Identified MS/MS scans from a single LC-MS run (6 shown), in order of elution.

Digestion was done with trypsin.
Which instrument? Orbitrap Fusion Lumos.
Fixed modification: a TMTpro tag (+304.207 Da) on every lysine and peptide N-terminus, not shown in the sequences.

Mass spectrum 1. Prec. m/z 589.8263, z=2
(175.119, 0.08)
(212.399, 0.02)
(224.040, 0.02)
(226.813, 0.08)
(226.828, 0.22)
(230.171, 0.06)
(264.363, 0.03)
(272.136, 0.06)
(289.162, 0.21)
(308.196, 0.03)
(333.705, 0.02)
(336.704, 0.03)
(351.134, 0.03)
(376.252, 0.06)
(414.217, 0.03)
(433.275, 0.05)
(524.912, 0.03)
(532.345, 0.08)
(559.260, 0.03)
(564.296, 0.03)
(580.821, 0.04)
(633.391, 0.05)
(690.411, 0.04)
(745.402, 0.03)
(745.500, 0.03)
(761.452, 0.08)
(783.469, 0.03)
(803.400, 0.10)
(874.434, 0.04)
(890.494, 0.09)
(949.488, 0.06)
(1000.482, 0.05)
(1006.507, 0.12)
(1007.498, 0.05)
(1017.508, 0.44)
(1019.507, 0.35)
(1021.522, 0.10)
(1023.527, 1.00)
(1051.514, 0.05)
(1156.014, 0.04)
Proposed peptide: AGVTGAENR
Match confidence: 0.99
Mass error: +0.4 ppm
Peaks accounted for: 175.119: y1 | 289.162: y2 | 803.400: y8 | 376.252: b1 | 433.275: b2 | 532.345: b3 | 633.391: b4 | 690.411: b5 | 761.452: b6 | 890.494: b7 | 272.136: y2-NH3 | 580.821: precursor-H2O 2+

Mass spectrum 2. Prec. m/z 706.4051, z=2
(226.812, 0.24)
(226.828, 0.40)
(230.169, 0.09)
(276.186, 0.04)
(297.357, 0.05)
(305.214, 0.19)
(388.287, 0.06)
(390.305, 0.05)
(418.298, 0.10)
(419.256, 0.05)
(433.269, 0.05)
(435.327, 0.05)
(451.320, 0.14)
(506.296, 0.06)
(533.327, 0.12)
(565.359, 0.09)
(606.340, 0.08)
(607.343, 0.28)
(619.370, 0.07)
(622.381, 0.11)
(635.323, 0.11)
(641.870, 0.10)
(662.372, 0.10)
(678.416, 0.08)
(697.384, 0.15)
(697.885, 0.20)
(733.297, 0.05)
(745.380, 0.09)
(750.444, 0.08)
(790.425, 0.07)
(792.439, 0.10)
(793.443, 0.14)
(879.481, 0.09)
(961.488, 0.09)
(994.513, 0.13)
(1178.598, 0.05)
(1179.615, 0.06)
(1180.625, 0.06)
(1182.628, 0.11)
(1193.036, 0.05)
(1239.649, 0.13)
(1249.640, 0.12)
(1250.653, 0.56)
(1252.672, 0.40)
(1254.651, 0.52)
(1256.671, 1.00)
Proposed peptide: IDEQGNK
Match confidence: 0.99
Mass error: -0.5 ppm
Peaks accounted for: 451.320: y1 | 565.359: y2 | 622.381: y3 | 750.444: y4 | 879.481: y5 | 994.513: y6 | 418.298: b1 | 533.327: b2 | 662.372: b3 | 790.425: b4 | 961.488: b6 | 390.305: a1 | 697.885: precursor-NH3 2+ | 305.214: whole tag

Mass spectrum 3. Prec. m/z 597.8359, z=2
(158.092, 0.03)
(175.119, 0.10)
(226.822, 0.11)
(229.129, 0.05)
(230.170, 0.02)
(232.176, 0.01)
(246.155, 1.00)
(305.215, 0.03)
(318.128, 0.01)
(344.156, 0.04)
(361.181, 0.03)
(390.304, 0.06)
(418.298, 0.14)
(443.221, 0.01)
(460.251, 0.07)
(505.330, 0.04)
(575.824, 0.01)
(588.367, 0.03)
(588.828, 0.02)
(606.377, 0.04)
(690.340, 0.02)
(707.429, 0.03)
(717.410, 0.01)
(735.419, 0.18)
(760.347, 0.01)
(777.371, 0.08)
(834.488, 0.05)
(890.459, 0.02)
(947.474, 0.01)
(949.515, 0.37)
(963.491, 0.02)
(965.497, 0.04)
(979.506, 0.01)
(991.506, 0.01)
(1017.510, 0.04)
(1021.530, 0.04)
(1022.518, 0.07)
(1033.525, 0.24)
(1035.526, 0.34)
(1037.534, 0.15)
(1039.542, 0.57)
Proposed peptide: ISTEVDAR
Match confidence: 0.99
Mass error: -0.3 ppm
Peaks accounted for: 175.119: y1 | 246.155: y2 | 361.181: y3 | 460.251: y4 | 690.340: y6 | 777.371: y7 | 418.298: b1 | 505.330: b2 | 606.377: b3 | 735.419: b4 | 834.488: b5 | 949.515: b6 | 158.092: y1-NH3 | 229.129: y2-NH3 | 344.156: y3-NH3 | 443.221: y4-NH3 | 760.347: y7-NH3 | 588.367: b3-H2O | 717.410: b4-H2O | 390.304: a1 | 707.429: a4 | 588.828: precursor-H2O 2+ | 318.128: int(STE) | 305.215: whole tag

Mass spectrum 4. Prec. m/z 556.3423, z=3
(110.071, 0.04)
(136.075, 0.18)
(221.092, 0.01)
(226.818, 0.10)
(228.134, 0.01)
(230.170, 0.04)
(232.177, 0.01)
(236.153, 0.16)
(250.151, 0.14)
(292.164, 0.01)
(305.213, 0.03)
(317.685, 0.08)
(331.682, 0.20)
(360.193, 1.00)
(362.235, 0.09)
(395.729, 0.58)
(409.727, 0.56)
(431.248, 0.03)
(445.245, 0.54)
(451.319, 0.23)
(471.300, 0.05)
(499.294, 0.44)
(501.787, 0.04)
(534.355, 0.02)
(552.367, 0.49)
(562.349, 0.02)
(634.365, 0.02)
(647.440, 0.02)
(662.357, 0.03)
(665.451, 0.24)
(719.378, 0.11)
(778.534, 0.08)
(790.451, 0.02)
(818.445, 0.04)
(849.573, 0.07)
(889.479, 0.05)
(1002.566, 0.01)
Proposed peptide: GHYGVALLTK
Match confidence: 0.99
Mass error: -0.7 ppm
Peaks accounted for: 451.319: y1 | 552.367: y2 | 665.451: y3 | 778.534: y4 | 849.573: y5 | 362.235: b1 | 499.294: b2 | 250.151: b2 2+ | 662.357: b3 | 331.682: b3 2+ | 719.378: b4 | 360.193: b4 2+ | 818.445: b5 | 409.727: b5 2+ | 889.479: b6 | 445.245: b6 2+ | 1002.566: b7 | 501.787: b7 2+ | 534.355: y2-H2O | 647.440: y3-H2O | 471.300: a2 | 634.365: a3 | 790.451: a5 | 221.092: int(YG) | 228.134: int(GVA) | 110.071: imm H | 136.075: imm Y | 305.213: whole tag

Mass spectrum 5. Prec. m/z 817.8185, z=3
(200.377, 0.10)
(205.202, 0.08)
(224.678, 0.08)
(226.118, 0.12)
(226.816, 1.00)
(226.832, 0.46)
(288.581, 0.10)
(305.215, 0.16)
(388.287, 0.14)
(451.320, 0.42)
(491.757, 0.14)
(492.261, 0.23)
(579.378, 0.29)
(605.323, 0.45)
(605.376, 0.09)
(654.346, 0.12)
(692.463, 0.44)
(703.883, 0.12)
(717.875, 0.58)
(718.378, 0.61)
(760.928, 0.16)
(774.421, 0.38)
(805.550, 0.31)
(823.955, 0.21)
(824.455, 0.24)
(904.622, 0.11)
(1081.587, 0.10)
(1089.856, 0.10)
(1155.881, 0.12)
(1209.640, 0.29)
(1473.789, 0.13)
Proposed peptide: RFNMEVQPQLVLLQK
Match confidence: 0.99
Mass error: +0.3 ppm
Peaks accounted for: 451.320: y1 | 579.378: y2 | 692.463: y3 | 805.550: y4 | 904.622: y5 | 491.757: b5 2+ | 1081.587: b6 | 1209.640: b7 | 605.323: b7 2+ | 717.875: b9 2+ | 774.421: b10 2+ | 823.955: b11 2+ | 226.118: int(QP) | 305.215: whole tag | 718.378: b9 2+ isotope | 824.455: b11 2+ isotope

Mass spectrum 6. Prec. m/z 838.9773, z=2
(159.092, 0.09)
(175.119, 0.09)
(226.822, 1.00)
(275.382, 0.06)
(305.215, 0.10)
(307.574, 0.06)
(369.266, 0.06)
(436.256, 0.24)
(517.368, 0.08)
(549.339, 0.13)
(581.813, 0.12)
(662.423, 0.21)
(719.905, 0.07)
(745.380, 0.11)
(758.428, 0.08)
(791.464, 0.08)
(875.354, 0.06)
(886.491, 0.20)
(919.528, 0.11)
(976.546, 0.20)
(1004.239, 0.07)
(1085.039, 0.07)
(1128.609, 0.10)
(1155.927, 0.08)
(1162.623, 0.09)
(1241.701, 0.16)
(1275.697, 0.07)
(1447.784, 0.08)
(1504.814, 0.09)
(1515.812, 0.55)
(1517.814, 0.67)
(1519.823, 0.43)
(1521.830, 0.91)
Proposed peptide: MLLEQGWLVGAR
Match confidence: 0.99
Mass error: -0.2 ppm
Peaks accounted for: 175.119: y1 | 758.428: y7 | 886.491: y8 | 1128.609: y10 | 1241.701: y11 | 436.256: b1 | 549.339: b2 | 662.423: b3 | 791.464: b4 | 919.528: b5 | 976.546: b6 | 1162.623: b7 | 1275.697: b8 | 159.092: imm W | 305.215: whole tag